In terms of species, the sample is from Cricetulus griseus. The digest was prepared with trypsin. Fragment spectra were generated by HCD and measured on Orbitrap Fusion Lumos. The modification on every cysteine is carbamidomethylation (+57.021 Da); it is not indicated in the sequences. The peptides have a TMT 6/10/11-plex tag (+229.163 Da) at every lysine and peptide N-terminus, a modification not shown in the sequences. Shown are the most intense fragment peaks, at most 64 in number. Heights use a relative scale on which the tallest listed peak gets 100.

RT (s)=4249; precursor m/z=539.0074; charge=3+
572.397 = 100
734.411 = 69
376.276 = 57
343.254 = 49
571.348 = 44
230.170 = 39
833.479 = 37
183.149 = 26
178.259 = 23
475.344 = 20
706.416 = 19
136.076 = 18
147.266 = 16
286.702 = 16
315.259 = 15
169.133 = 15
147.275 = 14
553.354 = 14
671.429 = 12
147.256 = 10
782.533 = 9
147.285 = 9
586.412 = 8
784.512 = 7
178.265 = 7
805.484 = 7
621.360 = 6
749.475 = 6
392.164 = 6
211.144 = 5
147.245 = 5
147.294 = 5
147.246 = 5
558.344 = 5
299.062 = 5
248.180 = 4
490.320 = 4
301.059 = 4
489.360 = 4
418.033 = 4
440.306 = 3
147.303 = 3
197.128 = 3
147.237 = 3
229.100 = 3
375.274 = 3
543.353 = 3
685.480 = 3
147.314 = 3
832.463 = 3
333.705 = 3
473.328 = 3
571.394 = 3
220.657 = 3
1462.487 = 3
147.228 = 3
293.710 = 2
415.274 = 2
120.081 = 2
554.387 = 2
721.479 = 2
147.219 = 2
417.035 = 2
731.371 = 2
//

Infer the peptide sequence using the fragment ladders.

The precursor ion (m/z 539.0074, charge 3+) has a neutral mass of 1614.000 Da.

Beginning at water plus a proton (19.018), read the y ions from the C-terminus:
y1 376.276: +357.258 = K(+229.16)
y2 475.344: +99.068 = V
y3 572.397: +97.053 = P
y4 685.480: +113.083 = L/I
y5 782.533: +97.053 = P
Interval from the last y ion to the full peptide (MH+): 832.47 = a gap, left open

b ions in order from the N-terminus, measured from a proton (1.007):
b1 343.254: +342.247 = L/I with the terminal +229.16
b2 440.306: +97.052 = P
b3 571.348: +131.042 = M
b4 734.411: +163.063 = Y
b5 833.479: +99.068 = V

This spectrum was matched to IPMYVPIPVK, which has a computed mass of 1613.998 Da. Note that the steps do not separate L from I.

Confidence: 99%
Fragment annotation: immonium Y = 136.076, internal VP-CO = 169.133, internal PI-CO = 183.149, internal VP = 197.128, internal PI = 211.144, internal PM = 229.100, cleaved tag = 230.170, y3²⁺ = 286.702, a1 = 315.259, b1 = 343.254, y1 = 376.276, internal PMY = 392.164, b2 = 440.306, y2 = 475.344, a3 = 543.353, y3-H2O = 554.387, b3 = 571.348, y3 = 572.397, y4 = 685.480, a4 = 706.416, b4 = 734.411, y5 = 782.533, a5 = 805.484, b5 = 833.479